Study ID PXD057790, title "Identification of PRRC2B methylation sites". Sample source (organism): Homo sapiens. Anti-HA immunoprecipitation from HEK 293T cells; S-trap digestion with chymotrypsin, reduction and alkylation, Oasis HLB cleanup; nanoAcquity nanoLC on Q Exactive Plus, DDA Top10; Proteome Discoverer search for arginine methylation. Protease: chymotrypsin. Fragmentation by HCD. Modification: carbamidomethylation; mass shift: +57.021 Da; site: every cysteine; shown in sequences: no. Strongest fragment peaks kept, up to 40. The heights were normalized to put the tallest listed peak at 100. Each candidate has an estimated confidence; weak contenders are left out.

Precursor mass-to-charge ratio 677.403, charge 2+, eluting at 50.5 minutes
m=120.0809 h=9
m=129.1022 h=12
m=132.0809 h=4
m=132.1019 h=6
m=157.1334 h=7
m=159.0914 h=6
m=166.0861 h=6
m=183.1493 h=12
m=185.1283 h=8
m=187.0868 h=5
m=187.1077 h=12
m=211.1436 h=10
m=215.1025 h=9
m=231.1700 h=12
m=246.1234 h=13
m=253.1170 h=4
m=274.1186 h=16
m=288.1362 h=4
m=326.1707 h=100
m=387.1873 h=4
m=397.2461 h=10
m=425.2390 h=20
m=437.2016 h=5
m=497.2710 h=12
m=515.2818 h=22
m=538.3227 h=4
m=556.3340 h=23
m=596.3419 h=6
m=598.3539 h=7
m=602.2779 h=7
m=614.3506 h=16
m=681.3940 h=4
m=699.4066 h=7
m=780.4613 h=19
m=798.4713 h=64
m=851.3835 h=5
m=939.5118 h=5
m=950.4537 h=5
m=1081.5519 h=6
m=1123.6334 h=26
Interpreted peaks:
- 132.1019: y1
- 157.1334: a2
- 185.1283: b2
- 231.1700: y2
- 326.1707: int PLD
- 387.1873: int GETV
- 425.2390: int VPLD
- 538.3227: y5-H2O
- 556.3340: y5
- 598.3539: b6
- 681.3940: b7-H2O
- 699.4066: b7
- 780.4613: b8-H2O
- 798.4713: b8
- 1123.6334: b11
Matches:
#1 AIVKGETVPLDVL (confidence 99%)
Modifications: none
Chemical formula: C62H108N14O19
Bond coverage: 6 of 12
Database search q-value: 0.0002
From protein: Acylglycerol kinase, mitochondrial (AGK, Q53H12)
Protein positions: 181-193